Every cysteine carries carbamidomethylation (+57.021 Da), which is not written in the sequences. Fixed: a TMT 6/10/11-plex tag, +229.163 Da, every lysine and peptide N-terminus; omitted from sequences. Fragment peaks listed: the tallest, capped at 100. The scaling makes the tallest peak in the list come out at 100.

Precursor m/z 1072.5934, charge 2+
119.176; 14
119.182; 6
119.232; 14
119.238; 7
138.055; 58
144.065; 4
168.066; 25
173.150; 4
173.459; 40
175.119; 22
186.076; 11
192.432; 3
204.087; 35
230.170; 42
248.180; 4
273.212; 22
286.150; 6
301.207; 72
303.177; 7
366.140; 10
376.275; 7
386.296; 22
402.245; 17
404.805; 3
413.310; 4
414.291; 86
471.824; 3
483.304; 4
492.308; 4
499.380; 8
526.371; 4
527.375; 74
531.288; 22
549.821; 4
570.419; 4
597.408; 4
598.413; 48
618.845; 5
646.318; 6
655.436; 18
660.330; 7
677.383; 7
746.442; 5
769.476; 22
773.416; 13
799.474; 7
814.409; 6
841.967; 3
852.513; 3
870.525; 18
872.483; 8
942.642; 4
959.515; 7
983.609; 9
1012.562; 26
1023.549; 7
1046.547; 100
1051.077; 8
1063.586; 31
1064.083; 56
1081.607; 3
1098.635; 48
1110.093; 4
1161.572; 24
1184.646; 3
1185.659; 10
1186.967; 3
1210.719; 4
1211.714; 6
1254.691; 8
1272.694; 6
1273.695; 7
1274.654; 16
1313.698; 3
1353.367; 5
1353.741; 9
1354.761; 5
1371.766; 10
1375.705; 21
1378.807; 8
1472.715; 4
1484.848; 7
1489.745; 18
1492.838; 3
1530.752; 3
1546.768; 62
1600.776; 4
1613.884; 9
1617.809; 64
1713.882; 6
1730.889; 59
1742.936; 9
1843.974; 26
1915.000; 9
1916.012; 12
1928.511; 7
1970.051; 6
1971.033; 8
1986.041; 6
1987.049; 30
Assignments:
* 175.119 = y1+ +R
* 303.177 = y2+ +Q
* 402.245 = y3+ +V
* 531.288 = y4+ +E
* 660.330 = y5+ +E
* 773.416 = y6+ +L
* 872.483 = y7+ +V
* 959.515 = y8+ +S
* 1046.547 = y9+ +S
* 1161.572 = y10+ +D
* 1274.654 = y11+ +L
* 1375.705 = y12+ +T
* 1489.745 = y13+ +N
* 1546.768 = y14+ +G
* 1617.809 = y15+ +A
* 1730.889 = y16+ +L
* 1843.974 = y17+ +I
* 301.207 = b1+ +A
* 414.291 = b2+ +I
* 527.375 = b3+ +L
* 598.413 = b4+ +A
* 655.436 = b5+ +G
* 769.476 = b6+ +N
* 870.525 = b7+ +T
* 983.609 = b8+ +L
* 1098.635 = b9+ +D
* 1185.659 = b10+ +S
* 1272.694 = b11+ +S
* 1371.766 = b12+ +V
* 1484.848 = b13+ +L
* 1613.884 = b14+ +E
* 1742.936 = b15+ +E
* 1970.051 = b17+ +VQ
* 286.150 = y2-NH3+
* 1472.715 = y13-NH3+
* 1600.776 = y15-NH3+
* 852.513 = b7-H2O+
* 1081.607 = b9-NH3+
* 1254.691 = b11-H2O+
* 273.212 = a1+
* 386.296 = a2+
* 499.380 = a3+
* 570.419 = a4+
* 1063.586 = parent-H2O++
* 1064.083 = parent-NH3++
* 230.170 = intact tag
* 1273.695 = b11+ M+1
Likeliest peptide: AILAGNTLDSSVLEEVQR
How sure: 99%
Modifications: only the fixed ones
Monoisotopic mass: 2143.1688 Da
Bonds covered: 17 of 17
Source protein: Golgi-associated RAB2 interactor protein 6 (GARIN6, Q8NEG0)
Residues: 185-202
Protein's organism: Homo sapiens
Measured neutral mass: 2143.172 Da
Stretches of unproven order: none

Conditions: The origin of the sample is Homo sapiens. The sample: material: sperm from semen; clinical group: normal. The protease used was trypsin. The fragmentation method was HCD, and the measurements were made on Orbitrap Fusion.